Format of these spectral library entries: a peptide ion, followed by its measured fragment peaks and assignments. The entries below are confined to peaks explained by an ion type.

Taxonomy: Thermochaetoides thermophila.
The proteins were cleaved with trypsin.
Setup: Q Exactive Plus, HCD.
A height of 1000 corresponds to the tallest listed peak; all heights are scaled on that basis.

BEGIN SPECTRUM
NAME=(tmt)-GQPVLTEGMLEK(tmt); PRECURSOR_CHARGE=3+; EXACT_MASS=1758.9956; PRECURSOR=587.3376
| peak_mz | Int. | label |
| :--- | :--- | :--- |
| 104.053 | 99 | imm(M) |
| 230.170 | 205 | tag ion |
| 288.118 | 152 | internal TEG |
| 376.275 | 559 | y1 |
| 415.249 | 574 | b2 |
| 487.306 | 105 | y2-H2O |
| 505.317 | 1000 | y2 |
| 583.376 | 116 | a4 |
| 611.370 | 741 | b4 |
| 618.401 | 675 | y3 |
| 724.455 | 545 | b5 |
| 749.442 | 156 | y4 |
| 806.463 | 388 | y5 |
| 825.503 | 148 | b6 |
| 935.506 | 107 | y6 |
| 954.547 | 85 | b7 |
| 1011.566 | 394 | b8 |
| 1036.553 | 92 | y7 |
| 1142.604 | 107 | b9 |
END SPECTRUM
Conf.: 99%